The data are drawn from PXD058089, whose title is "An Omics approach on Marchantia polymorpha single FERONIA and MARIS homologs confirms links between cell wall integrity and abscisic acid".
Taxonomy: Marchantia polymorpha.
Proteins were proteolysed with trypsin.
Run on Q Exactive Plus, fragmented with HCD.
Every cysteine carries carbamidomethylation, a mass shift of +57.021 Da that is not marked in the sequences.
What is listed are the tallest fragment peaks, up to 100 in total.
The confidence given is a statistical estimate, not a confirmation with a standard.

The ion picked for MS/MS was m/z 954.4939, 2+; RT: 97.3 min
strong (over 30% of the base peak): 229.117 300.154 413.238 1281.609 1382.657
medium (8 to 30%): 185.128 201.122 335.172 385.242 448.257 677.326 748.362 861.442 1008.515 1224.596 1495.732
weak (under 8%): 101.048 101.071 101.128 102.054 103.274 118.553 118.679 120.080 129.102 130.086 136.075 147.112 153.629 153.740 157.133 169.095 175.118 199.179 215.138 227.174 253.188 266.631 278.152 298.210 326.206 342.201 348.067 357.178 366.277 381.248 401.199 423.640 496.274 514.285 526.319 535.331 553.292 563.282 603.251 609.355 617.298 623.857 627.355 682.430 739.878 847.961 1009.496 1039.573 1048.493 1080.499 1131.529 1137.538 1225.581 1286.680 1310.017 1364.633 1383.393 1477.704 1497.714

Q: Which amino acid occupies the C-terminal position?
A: Residue: lysine (K).

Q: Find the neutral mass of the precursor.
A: Take the m/z, subtract 1.00728, multiply what remains by 2, and you get 1906.973 Da.

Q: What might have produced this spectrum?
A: DIAILTGSEFLANDLGMK
Confidence in the match: 99%
Alternatives: none found

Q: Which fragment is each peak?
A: {"y1": 147.112, "y2": 278.152, "y3": 335.172, "y4": 448.257, "y5": 563.282, "y6": 677.326, "y7": 748.362, "y8": 861.442, "y9": 1008.515, "y11": 1224.596, "y12": 1281.609, "y13": 1382.657, "y14": 1495.732, "b2": 229.117, "b3": 300.154, "b4": 413.238, "b5": 526.319, "y1-H2O": 129.102, "y1-NH3": 130.086, "y13-H2O": 1364.633, "b6-H2O": 609.355, "a2": 201.122, "a4": 385.242, "internal-IA-CO": 157.133, "internal-IA": 185.128, "internal-IL-CO": 199.179, "internal-LT": 215.138, "internal-IL": 227.174, "internal-IAI": 298.210, "E immonium": 102.054, "F immonium": 120.080}